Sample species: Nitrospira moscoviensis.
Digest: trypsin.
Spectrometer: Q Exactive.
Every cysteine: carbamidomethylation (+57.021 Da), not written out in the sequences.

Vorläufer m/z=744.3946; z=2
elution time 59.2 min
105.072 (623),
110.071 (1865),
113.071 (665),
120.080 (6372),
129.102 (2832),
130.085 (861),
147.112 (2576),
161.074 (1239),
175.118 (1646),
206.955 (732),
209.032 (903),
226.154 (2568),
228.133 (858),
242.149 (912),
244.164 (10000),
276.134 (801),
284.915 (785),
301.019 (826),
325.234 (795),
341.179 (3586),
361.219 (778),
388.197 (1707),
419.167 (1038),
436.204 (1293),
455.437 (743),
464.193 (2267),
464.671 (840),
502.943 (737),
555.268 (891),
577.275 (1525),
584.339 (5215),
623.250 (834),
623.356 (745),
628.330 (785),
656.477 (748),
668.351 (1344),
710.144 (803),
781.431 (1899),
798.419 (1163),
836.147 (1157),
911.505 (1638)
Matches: {"GMFGAIIVDPKDPK": "strong"}
Mods: none | Elemental formula: C68H110N16O19S | Calculated monoisotopic mass: 1486.7854 Da | Matched intensity: 63% | Bond coverage: 6 of 13 | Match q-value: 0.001 | Organism: Nitrospira moscoviensis | Precursor neutral mass: 1486.775 Da | Residues whose order the peaks leave open: G1-A5, V8-D9, P10-D12
Marked peaks: 244.164 -> y2+, 120.080 -> immonium F, 584.339 -> y5+, 341.179 -> y3-H2O+, 129.102 -> y1-H2O+, 147.112 -> y1+, 226.154 -> y2-H2O+, 464.193 -> b5+, 911.505 -> y8+, 577.275 -> b6+, 161.074 -> a2+, 798.419 -> y7+, 242.149 -> GAI internal, 130.085 -> y1-NH3+, 276.134 -> FGA internal